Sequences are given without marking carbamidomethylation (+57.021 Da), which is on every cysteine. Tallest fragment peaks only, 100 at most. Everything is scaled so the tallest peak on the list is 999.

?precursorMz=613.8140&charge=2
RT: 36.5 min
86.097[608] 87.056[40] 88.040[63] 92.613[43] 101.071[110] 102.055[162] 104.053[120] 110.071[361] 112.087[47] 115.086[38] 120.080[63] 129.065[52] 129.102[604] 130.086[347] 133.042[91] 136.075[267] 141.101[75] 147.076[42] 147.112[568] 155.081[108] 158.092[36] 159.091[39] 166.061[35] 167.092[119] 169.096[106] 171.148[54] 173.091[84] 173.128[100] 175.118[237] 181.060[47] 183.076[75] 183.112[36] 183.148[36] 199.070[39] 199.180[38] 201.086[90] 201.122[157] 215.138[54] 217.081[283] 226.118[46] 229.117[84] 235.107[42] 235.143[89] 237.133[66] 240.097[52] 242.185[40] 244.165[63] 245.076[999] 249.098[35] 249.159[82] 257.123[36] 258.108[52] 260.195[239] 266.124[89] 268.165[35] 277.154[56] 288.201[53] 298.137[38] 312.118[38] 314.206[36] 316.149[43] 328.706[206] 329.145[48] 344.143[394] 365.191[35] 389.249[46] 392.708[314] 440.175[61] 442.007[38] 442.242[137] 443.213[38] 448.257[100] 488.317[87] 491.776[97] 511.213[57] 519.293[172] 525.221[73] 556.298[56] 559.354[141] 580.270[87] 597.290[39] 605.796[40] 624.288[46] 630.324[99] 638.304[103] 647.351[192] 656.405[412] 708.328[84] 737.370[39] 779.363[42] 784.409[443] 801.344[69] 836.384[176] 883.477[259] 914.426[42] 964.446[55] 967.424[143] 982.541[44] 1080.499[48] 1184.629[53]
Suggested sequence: DEVVHQAGMLK
Conf.: 0.99
Modifications: none
Formula: C52H87N15O17S
Calculated monoisotopic mass: 1225.6125 Da
Mass error: +0.8 ppm
Share of listed intensity explained: 64%
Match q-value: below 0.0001
Source protein: Arp2/3 complex 34 kDa subunit (ARPC2, A0A671WW86)
Position in protein: 107-117
Order not shown by the fragments: none
Labelled peaks: Imm-L/I (86.10) | a1 (88.04) | Imm-Q (101.07) | Imm-E (102.06) | Imm-M (104.05) | Imm-H (110.07) | int. AG (129.07) | y1-H2O (129.10) | y1-NH3 (130.09) | y1 (147.11) | int. EV-CO (201.12) | a2 (217.08) | int. EV (229.12) | int. VH (237.13) | y2-H2O (242.19) | b2 (245.08) | int. QAG (257.12) | y2 (260.20) | int. HQ (266.12) | a3 (316.15) | b3 (344.14) | int. VHQ (365.19) | y7++ (392.71) | y8++ (442.24) | b4 (443.21) | y4 (448.26) | y9++ (491.78) | y5 (519.29) | y10++ (556.30) | b5 (580.27) | y6-NH3 (630.32) | y6 (647.35) | b6 (708.33) | b7 (779.36) | y7 (784.41) | b8 (836.38) | y8 (883.48) | b9 (967.42) | y9 (982.54) | b10 (1080.50)

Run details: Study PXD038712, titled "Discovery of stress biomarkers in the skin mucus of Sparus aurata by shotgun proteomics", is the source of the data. The biological material was derived from Sparus aurata. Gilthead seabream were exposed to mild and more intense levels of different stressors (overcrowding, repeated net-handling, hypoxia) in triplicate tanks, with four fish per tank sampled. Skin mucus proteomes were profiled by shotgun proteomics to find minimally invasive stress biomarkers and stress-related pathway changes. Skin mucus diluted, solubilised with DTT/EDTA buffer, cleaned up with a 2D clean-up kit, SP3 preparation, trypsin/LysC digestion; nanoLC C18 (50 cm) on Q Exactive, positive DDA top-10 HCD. The sample: material: skin mucus; treatment: repeated net-handling. Cleavage enzyme: trypsin. Tandem mass spectra were obtained on Q Exactive.